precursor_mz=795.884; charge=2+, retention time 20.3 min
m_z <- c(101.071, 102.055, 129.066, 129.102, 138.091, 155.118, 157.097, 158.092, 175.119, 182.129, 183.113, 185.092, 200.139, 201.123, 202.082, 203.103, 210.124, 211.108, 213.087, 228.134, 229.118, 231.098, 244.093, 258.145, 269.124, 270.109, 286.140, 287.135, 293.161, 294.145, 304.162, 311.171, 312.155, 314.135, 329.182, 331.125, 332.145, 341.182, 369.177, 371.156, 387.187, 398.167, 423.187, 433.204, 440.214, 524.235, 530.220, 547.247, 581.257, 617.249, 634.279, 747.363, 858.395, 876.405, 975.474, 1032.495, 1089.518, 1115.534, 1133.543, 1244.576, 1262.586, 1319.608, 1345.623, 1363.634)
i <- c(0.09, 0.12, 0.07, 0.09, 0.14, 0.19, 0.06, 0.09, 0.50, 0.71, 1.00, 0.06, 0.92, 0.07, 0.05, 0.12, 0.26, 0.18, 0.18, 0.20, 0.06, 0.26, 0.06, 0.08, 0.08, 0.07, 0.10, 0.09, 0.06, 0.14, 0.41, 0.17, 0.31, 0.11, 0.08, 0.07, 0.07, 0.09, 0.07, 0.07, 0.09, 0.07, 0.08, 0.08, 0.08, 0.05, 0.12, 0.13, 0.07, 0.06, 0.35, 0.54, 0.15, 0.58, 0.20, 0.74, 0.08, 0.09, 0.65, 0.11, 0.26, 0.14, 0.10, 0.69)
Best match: QVTETGVELSNEER
Certainty: near certain, 99%
Molecular formula: C64H107N19O28; Calculated monoisotopic mass: 1589.7533 Da; Explained intensity: 83%; Cleavages seen: 12 of 13
Fragment annotation: 101.071 -> a1 | 102.055 -> immonium E | 129.102 -> int(GV-CO) | 157.097 -> int(GV) | 158.092 -> y1-NH3 | 175.119 -> y1 | 183.113 -> int(VT-H2O) | 200.139 -> a2 | 201.123 -> int(VT) | 202.082 -> int(SN) | 203.103 -> int(TE-CO) | 210.124 -> b2-H2O | 211.108 -> b2-NH3 | 213.087 -> int(TE-H2O) | 228.134 -> b2 | 229.118 -> int(VE) | 231.098 -> int(TE) | 244.093 -> int(NE) | 258.145 -> int(TGV) | 286.140 -> int(GVE) | 287.135 -> y2-NH3 | 304.162 -> y2 | 311.171 -> b3-H2O | 312.155 -> b3-NH3 | 314.135 -> int(TET-H2O) | 329.182 -> b3 | 331.125 -> int(SNE) | 332.145 -> int(TET) | 387.187 -> int(ETGV) | 433.204 -> y3 | 440.214 -> b4-H2O | 530.220 -> y4-NH3 | 547.247 -> y4 | 617.249 -> y5-NH3 | 634.279 -> y5 | 747.363 -> y6 | 858.395 -> y7-H2O | 876.405 -> y7 | 975.474 -> y8 | 1032.495 -> y9 | 1115.534 -> y10-H2O | 1133.543 -> y10 | 1244.576 -> y11-H2O | 1262.586 -> y11 | 1345.623 -> y12-H2O | 1363.634 -> y12

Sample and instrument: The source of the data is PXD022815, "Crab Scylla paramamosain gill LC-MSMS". Sample species: Scylla paramamosain. Proteolysis was carried out with trypsin. Run on Orbitrap Fusion Lumos, fragmented with HCD.